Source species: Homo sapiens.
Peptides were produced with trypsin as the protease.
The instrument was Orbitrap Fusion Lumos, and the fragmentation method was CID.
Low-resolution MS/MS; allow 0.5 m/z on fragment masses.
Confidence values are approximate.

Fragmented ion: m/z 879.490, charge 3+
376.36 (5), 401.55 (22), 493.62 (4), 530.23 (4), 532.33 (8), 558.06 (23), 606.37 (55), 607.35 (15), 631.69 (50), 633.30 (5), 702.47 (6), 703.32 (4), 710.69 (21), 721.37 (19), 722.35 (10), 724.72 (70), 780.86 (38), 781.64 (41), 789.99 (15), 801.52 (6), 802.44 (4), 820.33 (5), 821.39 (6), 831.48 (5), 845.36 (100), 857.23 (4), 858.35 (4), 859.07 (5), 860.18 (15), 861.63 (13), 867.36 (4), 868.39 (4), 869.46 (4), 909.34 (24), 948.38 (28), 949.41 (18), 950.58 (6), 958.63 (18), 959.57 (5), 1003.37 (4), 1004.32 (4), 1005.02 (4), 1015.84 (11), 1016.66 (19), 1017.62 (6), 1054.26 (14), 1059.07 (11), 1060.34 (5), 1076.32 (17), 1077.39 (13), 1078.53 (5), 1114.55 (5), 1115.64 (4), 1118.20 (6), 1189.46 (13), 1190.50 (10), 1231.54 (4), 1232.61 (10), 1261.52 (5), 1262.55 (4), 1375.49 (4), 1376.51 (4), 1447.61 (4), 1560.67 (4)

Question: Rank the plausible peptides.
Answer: [TMT6plex]-VK[TMT6plex]DALEFWLQAGVDGFQVR
Estimated confidence: almost certain

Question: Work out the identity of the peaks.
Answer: 532.33: y4-NH3 | 558.06: b6^2 | 606.37: y5 | 607.35: y5 iso1 | 631.69: b7^2 | 721.37: y6 | 722.35: y6 iso1 | 724.72: b8^2 | 780.86: b9^2 | 801.52: b3 | 820.33: y7 | 845.36: b10^2 | 909.34: b12^2 or y16-H2O^2 | 948.38: y9 | 949.41: y9 iso1 | 958.63: b13^2 | 1015.84: b14^2 | 1076.32: y10 | 1077.39: y10 iso1 | 1114.55: b6 | 1115.64: b6 iso1 | 1118.20: b16^2 | 1189.46: y11 | 1190.50: y11 iso1 | 1231.54: b18^2 | 1261.52: b7 | 1262.55: b7 iso1 | 1375.49: y12 | 1376.51: y12 iso1 | 1447.61: b8 | 1560.67: b9

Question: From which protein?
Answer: Amino acid transporter heavy chain SLC3A2 (SLC3A2, P08195), residues 330 to 348.